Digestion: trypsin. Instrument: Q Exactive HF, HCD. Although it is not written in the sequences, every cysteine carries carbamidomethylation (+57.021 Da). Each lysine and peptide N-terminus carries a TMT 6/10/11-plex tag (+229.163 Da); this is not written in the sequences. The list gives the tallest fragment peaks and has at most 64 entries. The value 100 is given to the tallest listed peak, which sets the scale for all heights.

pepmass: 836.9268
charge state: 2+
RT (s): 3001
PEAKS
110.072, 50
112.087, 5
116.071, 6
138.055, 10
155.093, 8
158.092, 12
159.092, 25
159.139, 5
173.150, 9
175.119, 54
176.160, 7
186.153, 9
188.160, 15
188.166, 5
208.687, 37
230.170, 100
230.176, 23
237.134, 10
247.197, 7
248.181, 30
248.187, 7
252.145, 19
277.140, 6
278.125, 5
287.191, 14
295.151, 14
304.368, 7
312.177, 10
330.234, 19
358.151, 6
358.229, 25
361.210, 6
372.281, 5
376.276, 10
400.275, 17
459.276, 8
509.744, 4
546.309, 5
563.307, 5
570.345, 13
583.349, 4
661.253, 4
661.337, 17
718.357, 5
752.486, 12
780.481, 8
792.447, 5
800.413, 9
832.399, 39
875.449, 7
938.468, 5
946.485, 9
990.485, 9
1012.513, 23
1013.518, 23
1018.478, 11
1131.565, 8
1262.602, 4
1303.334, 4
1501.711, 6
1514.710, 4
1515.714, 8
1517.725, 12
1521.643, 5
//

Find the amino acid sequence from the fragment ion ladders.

The neutral mass is 1671.839 Da for the 2+ precursor at m/z 836.9268.

y ions: C-terminus first, starting mass water plus a proton (19.018):
y1 175.119: +156.101 = R
y2 312.177: +137.058 = H
y ion 1012.513: +700.336 = an unread stretch
Remainder from the last y ion to MH+: 660.33 = an unread stretch

The b ladder begins at 1.007 (a proton) and is read from the N-terminus:
b1 358.229: +357.222 = Q with the terminal +229.16
b2 459.276: +101.047 = T
b3 546.309: +87.033 = S
b4 661.337: +115.028 = D
b5 718.357: +57.020 = G
b6 832.399: +114.042 = N
b7 1018.478: +186.079 = W
b8 1131.565: +113.087 = L/I
b9 1262.602: +131.037 = M
Beyond the last b ion, up to the whole peptide (MH+, less water): 392.23 = an unread stretch

Between the cleavages of b 1262.602 and y 312.177, by the precursor mass: 99.07 = V

The peptide assignment is QTSDGNWLMVHR, for which the calculated mass is 1671.835 Da. Caveat: nothing in these steps tells L from I.

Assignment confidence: 99%
Peak identities: [(110.072, "immonium H"), (112.087, "immonium R-NH3"), (158.092, "y1-NH3"), (159.092, "immonium W"), (175.119, "y1"), (230.170, "cleaved tag"), (295.151, "y2-NH3"), (312.177, "y2"), (330.234, "a1"), (358.151, "int. GNW"), (358.229, "b1"), (459.276, "b2"), (546.309, "b3"), (661.337, "b4"), (718.357, "b5"), (832.399, "b6"), (938.468, "y7-NH3"), (990.485, "a7"), (1012.513, "y8"), (1013.518, "y8 iso1"), (1018.478, "b7"), (1131.565, "b8"), (1262.602, "b9")]